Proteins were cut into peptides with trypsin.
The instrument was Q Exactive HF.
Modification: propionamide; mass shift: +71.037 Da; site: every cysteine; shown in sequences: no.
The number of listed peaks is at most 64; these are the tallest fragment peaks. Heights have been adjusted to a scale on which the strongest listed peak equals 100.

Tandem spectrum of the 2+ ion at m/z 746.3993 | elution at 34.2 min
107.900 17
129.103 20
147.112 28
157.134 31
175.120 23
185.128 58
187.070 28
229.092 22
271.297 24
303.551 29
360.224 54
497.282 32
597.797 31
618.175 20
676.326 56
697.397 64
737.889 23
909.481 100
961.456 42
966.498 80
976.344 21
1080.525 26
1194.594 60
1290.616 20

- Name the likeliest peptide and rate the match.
  LAINNGPN(deam)SLHGGVK [very high, 99%]

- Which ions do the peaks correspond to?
  147.112  y1 +K
360.224  y4 +GGV
497.282  y5 +H
697.397  y7 +SL
909.481  y9 +PN(deam)
966.498  y10 +G
1194.594  y12 +NN
597.797  y12^2+
185.128  b2 +LA
129.103  y1-H2O
157.134  a2
737.889  parent-NH3^2+
229.092  int. NN

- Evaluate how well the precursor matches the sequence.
  Theoretical m/z 746.3993; mass error -0.1 ppm.

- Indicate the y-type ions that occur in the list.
  y1, y4, y5, y7, y9, y10 and y12.

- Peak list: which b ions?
  b2.